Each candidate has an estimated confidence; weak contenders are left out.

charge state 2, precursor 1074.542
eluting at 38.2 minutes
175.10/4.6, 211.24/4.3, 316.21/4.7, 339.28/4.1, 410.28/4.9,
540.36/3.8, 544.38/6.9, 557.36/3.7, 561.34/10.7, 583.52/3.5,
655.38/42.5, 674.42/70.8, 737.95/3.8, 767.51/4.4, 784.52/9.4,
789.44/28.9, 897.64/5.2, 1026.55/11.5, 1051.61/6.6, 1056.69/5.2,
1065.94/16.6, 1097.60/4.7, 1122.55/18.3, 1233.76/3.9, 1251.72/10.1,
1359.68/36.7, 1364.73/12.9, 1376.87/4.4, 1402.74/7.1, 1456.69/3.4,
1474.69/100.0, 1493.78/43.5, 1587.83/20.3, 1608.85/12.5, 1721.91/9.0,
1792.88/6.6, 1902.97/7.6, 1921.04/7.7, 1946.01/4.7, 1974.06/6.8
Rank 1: ARQALDEIEAFDDLPFAAR
Est. probability: 0.99
Molecular formula: C95H146N26O31; Theoretical neutral mass: 2147.0647 Da; Intensity explained: 91%; Bonds covered: 13 of 18; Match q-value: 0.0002; Observed mass: 2147.069 Da; Residues the ladder does not order: A1-R2, F11-D12, P15-A18
Peak annotations:
175.10/4.6 y1, 211.24/4.3 b2-17, 316.21/4.7 unassigned, 339.28/4.1 b3-17, 410.28/4.9 b4-17,
540.36/3.8 b5, 544.38/6.9 y5-17, 557.36/3.7 unassigned, 561.34/10.7 y5, 583.52/3.5 unassigned,
655.38/42.5 b6, 674.42/70.8 y6, 737.95/3.8 b13(2+), 767.51/4.4 b7-17, 784.52/9.4 b7,
789.44/28.9 y7, 897.64/5.2 b8, 1026.55/11.5 b9, 1051.61/6.6 y9, 1056.69/5.2 unassigned,
1065.94/16.6 unassigned, 1097.60/4.7 b10, 1122.55/18.3 y10, 1233.76/3.9 y11-18, 1251.72/10.1 y11,
1359.68/36.7 b12, 1364.73/12.9 y12, 1376.87/4.4 unassigned, 1402.74/7.1 unassigned, 1456.69/3.4 b13-18,
1474.69/100.0 b13, 1493.78/43.5 y13, 1587.83/20.3 b14, 1608.85/12.5 y14, 1721.91/9.0 y15,
1792.88/6.6 y16, 1902.97/7.6 unassigned, 1921.04/7.7 y17, 1946.01/4.7 a18, 1974.06/6.8 b18

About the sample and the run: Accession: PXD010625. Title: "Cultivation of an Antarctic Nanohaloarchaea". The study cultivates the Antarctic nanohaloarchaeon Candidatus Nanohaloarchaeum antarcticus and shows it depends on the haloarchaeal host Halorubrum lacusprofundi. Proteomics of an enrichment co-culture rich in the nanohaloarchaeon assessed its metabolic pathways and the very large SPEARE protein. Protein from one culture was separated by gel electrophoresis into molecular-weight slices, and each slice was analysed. Conditions of this sample: run type: fraction series; organism: Candidatus Nanohaloarchaeum antarcticus with Halorubrum lacusprofundi (enrichment co-culture); material: cells (whole cell protein extract); extract: SDS-PAGE gel slice, in-gel trypsin digest; fraction: gel slice below 52 kDa. Digest: trypsin. Acquired on Orbitrap Fusion Lumos. Fragment tolerance: 0.5 m/z.